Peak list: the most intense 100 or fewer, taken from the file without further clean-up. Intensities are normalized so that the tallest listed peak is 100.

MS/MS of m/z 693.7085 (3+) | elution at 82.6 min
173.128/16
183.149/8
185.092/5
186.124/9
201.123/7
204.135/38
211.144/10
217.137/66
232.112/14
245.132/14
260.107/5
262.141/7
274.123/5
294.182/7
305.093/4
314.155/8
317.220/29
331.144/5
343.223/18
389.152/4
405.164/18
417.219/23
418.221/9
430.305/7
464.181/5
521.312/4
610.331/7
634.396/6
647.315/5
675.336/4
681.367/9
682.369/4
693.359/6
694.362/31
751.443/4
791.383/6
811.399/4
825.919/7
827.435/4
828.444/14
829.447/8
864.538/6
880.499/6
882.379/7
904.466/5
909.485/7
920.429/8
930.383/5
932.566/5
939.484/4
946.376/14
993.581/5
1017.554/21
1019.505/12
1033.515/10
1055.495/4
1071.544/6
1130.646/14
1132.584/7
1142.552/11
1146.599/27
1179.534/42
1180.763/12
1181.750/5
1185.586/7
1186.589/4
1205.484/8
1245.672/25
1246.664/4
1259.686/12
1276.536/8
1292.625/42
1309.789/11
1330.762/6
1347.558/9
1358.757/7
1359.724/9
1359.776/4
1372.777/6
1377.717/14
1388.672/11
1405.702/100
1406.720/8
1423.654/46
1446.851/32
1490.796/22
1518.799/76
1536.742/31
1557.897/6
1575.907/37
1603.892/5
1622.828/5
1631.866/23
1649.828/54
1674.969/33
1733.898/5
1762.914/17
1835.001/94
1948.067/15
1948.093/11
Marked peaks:
m/z 204.135: y2
m/z 317.220: y3
m/z 430.305: y4
m/z 1180.763: y11
m/z 1309.789: y12
m/z 1446.851: y13
m/z 1575.907: y14
m/z 1674.969: y15
m/z 1835.001: y16
m/z 1948.067: y17
m/z 245.132: b2
m/z 405.164: b3
m/z 1423.654: b12
m/z 1536.742: b13
m/z 1649.828: b14
m/z 1762.914: b15
m/z 186.124: y2-H2O
m/z 1557.897: y14-H2O
m/z 909.485: y16-NH3²⁺
m/z 217.137: a2
m/z 389.152: int(C(cam)VE)
ID: MLC(cam)VEHEGVRPDILILGK [firm, 99%]
Chemical formula: C91H155N25O26S2
Monoisotopic mass: 2078.1017 Da
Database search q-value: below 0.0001
Observed mass: 2078.104 Da
Order not fixed by the main ion series: G8-D12, G17-K18

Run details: The sample: organism: Cuerna striata; material: spermatostyles (pooled from several males); extract: SDS-PAGE gel slice, in-gel tryptic digest; fraction: gel slice 4. The sample was digested using trypsin. Data were collected on Orbitrap Fusion Lumos.